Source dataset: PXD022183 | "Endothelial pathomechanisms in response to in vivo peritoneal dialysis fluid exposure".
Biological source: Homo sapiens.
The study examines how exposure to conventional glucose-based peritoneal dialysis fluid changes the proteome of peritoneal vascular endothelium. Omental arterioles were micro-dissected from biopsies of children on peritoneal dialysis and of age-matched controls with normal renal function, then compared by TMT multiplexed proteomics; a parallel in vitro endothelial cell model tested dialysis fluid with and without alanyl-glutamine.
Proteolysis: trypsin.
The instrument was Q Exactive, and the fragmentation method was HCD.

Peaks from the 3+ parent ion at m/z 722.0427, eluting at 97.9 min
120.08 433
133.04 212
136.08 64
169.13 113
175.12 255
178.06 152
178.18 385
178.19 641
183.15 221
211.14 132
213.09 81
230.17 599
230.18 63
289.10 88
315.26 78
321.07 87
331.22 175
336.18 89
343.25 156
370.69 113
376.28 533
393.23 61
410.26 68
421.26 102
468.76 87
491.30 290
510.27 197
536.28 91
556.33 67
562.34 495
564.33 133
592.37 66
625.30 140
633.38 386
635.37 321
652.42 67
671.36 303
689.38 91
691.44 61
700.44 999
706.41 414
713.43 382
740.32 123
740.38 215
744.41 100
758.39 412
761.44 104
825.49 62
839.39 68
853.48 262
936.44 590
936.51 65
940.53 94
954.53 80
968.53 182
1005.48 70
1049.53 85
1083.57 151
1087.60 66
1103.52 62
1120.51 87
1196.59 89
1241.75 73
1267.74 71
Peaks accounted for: y1 175.12, y4 510.27, y5 625.30, y6 740.32, y7 839.39, y8 936.44, y9 1049.53, y10 1196.59, b1 331.22, b3 556.33, b4 671.36, b5 758.39, b7 968.53, b2-H2O 410.26, b5-H2O 740.38, a7 940.53, imm F 120.08, intact tag 230.17
Best candidate: (tmt)-TPQDSPIFLPVDDTSFR
Confidence in the match: 99%
Alternative assignments: n/a
Molecular formula: C95[13C]4H151N22[15N]O31
Precursor mass error: +0.5 ppm
Matched intensity: 32%
Bonds covered: 12 of 16
Protein: Fatty acid synthase (FASN, P49327)
Specificity: one end was not made by the enzyme
Order not shown by the fragments: P2-Q3, P6-I7, T14-F16